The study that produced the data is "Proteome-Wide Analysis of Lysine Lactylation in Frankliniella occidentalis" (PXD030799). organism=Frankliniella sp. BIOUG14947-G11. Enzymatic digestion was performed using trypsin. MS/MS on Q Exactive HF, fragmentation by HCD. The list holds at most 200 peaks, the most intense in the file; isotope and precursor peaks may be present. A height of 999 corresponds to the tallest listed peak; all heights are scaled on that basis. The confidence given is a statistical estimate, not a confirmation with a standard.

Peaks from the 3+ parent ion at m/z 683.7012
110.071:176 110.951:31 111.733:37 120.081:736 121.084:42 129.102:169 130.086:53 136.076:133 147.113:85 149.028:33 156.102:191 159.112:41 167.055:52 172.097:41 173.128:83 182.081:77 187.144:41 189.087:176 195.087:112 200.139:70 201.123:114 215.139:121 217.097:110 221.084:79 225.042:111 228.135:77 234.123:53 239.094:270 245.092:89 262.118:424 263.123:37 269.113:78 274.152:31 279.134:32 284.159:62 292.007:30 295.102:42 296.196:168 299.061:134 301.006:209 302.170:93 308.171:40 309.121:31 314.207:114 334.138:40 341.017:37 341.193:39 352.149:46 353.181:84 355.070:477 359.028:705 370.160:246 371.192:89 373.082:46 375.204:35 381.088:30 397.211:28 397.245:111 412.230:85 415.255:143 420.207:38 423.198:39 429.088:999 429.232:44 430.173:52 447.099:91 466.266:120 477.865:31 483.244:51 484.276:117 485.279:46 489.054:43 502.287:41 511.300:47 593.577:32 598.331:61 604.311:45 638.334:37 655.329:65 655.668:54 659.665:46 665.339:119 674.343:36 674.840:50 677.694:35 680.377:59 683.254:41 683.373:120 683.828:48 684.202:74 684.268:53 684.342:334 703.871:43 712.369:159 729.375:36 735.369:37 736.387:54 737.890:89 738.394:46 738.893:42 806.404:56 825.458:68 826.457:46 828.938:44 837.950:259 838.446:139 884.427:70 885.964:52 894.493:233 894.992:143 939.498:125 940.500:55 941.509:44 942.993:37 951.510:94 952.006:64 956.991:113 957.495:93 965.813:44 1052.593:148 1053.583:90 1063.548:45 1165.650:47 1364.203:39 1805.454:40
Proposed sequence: FNIK(lac)DGHIININSVAGHK
How sure: 90%
Also possible: none in contention
Modifications: lactylation on K4
Chemical formula: C91H145N27O27
Share of listed intensity explained: 34%
Backbone bonds with an ion: 15 of 17
Protein match: Farnesol dehydrogenase (LOC113212801, A0A6J1T9N5)
Protein positions: 132-149
Order taken from the database: G6-H7, G16-H17
Peak assignments: 120.081 imm(F), 262.118 b2, 837.950 y15^2, 894.493 y16^2, 110.071 imm(H), 129.102 y1-H2O, 712.369 y7, 1052.593 y10, 894.992 y16^2+i, 838.446 y15^2+i, 939.498 y9, 951.510 y17^2, 737.890 y14^2, 245.092 b2-NH3, 412.230 y4, 147.113 y1, 228.135 internal VAG, 884.427 b7, 825.458 y8, 952.006 y17^2+i, 598.331 y6, 680.377 y13^2, 940.500 y9+i, 234.123 a2, 130.086 y1-NH3, 511.300 y5, 826.457 y8+i, 738.394 y14^2+i, 604.311 b10-NH3^2, 941.509 y9+2i, 429.232 internal IK(lac)D, 828.938 y15-H2O^2, 121.084 imm(F)+i, 738.893 y14^2+2i, 308.171 internal GHI, 423.198 internal DGHI, 341.193 y3, 263.123 b2+i, 942.993 b17-H2O^2, 729.375 y14-NH3^2, 677.694 precursor-H2O^3, 375.204 b3